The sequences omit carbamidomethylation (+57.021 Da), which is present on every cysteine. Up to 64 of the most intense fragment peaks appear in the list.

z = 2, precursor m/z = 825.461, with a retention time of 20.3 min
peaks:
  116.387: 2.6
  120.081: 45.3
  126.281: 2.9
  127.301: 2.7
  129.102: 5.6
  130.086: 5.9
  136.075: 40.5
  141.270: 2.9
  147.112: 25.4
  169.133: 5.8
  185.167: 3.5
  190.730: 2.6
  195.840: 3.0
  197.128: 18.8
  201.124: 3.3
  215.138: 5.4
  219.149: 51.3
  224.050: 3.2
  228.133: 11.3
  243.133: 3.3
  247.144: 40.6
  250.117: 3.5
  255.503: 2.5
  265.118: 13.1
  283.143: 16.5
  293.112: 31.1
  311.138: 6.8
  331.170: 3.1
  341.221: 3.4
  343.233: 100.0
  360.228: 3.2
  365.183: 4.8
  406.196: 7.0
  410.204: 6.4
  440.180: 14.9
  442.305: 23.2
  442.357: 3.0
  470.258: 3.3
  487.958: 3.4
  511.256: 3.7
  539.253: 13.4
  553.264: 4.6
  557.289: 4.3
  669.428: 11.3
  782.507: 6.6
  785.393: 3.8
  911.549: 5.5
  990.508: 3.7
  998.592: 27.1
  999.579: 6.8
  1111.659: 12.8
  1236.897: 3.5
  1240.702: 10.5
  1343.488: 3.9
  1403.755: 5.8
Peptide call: VFYELSELNIVPVK
Conf.: confident, 99%
Also possible: -
Modifications: none; Chemical formula: C79H124N16O22; Calculated mass: 1648.9076 Da; Intensity explained: 88%; Bond coverage: 10 of 13; Species: Dictyostelium discoideum; Order not shown by the fragments: V1-F2, N9-I10, P12-V13
Marked peaks: 147.112 y1 | 343.233 y3 | 442.305 y4 | 669.428 y6 | 782.507 y7 | 911.549 y8 | 998.592 y9 | 1111.659 y10 | 1240.702 y11 | 1403.755 y12 | 247.144 b2 | 410.204 b3 | 539.253 b4 | 129.102 y1-H2O | 130.086 y1-NH3 | 219.149 a2 | 511.256 a4 | 169.133 int VP-CO | 197.128 int VP | 201.124 int LS | 215.138 int EL-CO | 228.133 int LN | 243.133 int EL | 265.118 int YE-CO | 283.143 int FY-CO | 293.112 int YE | 311.138 int FY | 406.196 int YEL | 440.180 int FYE | 470.258 int ELNI | 553.264 int FYEL | 120.081 imm(F) | 136.075 imm(Y)

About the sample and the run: Organisms in this study: Dictyostelium discoideum and Salmonella enterica subsp. enterica serovar Typhimurium str. 14028S. Recorded for this sample: fraction: gel slice 2. Proteins were cut into peptides with trypsin. Instrument: Q Exactive (fragmentation by HCD).